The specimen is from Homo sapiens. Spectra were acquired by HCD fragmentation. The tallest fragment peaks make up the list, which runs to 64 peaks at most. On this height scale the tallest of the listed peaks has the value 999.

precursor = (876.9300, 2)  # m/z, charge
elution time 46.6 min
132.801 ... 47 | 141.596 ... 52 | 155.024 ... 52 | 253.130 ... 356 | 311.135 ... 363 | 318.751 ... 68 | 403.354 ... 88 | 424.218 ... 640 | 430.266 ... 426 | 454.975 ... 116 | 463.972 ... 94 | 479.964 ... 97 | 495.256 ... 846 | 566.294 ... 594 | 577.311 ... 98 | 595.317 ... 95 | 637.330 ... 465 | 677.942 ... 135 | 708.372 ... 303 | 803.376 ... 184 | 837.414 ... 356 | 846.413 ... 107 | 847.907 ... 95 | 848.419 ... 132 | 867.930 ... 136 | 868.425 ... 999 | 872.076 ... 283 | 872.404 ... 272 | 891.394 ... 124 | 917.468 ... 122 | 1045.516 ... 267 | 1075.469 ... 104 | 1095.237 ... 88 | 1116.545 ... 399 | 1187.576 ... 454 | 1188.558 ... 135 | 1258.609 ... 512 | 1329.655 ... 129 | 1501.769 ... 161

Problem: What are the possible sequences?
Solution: (pyro)-QAQLAAAAEIDEEPVSK
Posterior probability: 90%

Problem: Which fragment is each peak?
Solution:
ion	m/z
y4	430.266
y7	803.376
y9	1045.516
y10	1116.545
y11	1187.576
y12	1258.609
y13	1329.655
b3	311.135
b4	424.218
b5	495.256
b6	566.294
b7	637.330
b8	708.372
b9	837.414
precursor-H2O++	867.930
precursor-NH3++	868.425

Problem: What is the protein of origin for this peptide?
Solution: Nascent polypeptide-associated complex subunit alpha (NACA, Q13765), residues 50 to 66.